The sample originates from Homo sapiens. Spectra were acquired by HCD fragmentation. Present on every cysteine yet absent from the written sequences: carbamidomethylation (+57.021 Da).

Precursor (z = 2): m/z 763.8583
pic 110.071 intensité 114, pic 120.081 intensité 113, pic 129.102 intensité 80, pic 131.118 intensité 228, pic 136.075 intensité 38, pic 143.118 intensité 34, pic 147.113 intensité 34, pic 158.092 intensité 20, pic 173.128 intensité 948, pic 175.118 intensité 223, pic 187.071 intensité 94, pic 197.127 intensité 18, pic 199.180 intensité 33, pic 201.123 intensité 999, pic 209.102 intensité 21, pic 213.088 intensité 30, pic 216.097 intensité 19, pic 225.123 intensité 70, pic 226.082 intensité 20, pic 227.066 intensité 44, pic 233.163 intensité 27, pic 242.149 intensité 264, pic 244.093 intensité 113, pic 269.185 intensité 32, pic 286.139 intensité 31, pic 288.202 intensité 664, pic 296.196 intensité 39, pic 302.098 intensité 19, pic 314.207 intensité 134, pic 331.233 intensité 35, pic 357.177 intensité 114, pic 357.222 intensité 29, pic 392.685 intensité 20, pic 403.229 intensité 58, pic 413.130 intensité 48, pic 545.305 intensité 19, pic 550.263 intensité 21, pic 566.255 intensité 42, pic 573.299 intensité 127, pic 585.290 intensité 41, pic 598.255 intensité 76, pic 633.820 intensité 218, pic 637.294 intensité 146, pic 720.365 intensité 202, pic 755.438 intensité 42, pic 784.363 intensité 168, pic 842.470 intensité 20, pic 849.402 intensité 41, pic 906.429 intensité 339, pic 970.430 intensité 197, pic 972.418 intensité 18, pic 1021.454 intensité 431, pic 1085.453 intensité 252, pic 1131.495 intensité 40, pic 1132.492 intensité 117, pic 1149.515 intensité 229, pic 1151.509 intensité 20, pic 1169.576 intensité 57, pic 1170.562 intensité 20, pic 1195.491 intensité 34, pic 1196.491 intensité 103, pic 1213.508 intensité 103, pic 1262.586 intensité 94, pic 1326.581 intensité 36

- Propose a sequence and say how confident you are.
  SLLQDGEFSM(ox)DLR (prob. 0.99)

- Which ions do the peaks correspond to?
  120.081 → imm. F
158.092 → y1-NH3+
173.128 → a2+
175.118 → y1+
187.071 → internal-GE
201.123 → b2+
216.097 → internal-QD-CO
242.149 → internal-LQ
244.093 → internal-QD
288.202 → y2+
296.196 → b3-H2O+
302.098 → internal-DGE
314.207 → b3+
357.177 → internal-LQD
392.685 → y6++
403.229 → y3+
550.263 → y4+
573.299 → y5-CH4SO+
598.255 → y10-H2O++
637.294 → y5+
720.365 → y6-CH4SO+
784.363 → y6+
849.402 → y7-CH4SO+
906.429 → y8-CH4SO+
970.430 → y8+
1021.454 → y9-CH4SO+
1085.453 → y9+
1149.515 → y10-CH4SO+
1195.491 → y10-H2O+
1196.491 → y10-NH3+
1213.508 → y10+
1326.581 → y11+

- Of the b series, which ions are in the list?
  b2 and b3.

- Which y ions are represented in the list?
  y1, y2, y3, y4, y5, y6, y8, y9, y10 and y11.

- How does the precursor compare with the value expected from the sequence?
  By calculation the m/z is 763.8614, which means an error of -4.1 ppm.

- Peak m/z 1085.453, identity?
  m/z 1085.453 = y9+; the last 9 residues (DGEFSMDLR), charge 1+.